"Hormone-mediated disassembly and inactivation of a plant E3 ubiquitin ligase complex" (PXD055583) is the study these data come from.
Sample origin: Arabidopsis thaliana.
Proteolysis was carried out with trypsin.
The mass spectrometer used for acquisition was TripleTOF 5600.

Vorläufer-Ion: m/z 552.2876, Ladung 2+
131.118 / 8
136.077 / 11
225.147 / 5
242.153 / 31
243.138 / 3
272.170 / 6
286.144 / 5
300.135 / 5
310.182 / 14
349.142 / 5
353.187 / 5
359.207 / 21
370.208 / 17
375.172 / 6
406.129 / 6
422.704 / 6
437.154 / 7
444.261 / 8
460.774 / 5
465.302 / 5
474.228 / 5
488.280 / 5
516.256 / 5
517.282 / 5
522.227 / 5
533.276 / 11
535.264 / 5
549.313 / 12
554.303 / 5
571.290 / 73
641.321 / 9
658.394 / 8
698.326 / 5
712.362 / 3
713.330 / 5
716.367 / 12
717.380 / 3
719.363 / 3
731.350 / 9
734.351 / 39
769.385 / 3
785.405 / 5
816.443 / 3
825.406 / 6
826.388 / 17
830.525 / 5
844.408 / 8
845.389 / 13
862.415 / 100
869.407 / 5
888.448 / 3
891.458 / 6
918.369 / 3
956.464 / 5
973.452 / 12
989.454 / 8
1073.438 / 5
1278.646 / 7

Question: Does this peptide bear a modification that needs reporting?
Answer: No reportable modification.

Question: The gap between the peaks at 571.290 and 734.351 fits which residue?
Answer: They sit 163.061 apart, and that matches tyrosine (Y) (residue mass 163.063).

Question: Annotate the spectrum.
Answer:
- Imm-Y, 136.077
- b2, 242.153
- y2, 272.170
- y5(2+), 286.144
- b3-NH3, 353.187
- y3, 359.207
- b3, 370.208
- y7-H2O(2+), 422.704
- y4, 474.228
- b4-NH3, 516.256
- b4, 533.276
- y5, 571.290
- y6, 734.351
- y7-H2O, 844.408
- y7-NH3, 845.389
- y7, 862.415
- y8-NH3, 973.452

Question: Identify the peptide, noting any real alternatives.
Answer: LQQYPDSPR (very high)

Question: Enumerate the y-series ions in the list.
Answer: y2, y3, y4, y5, y6 and y7.

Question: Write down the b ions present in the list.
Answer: b2, b3 and b4.

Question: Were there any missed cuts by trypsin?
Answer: No.

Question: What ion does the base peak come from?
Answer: m/z 862.415 is labelled y7, which refers to the last 7 residues (QYPDSPR), charge 1+.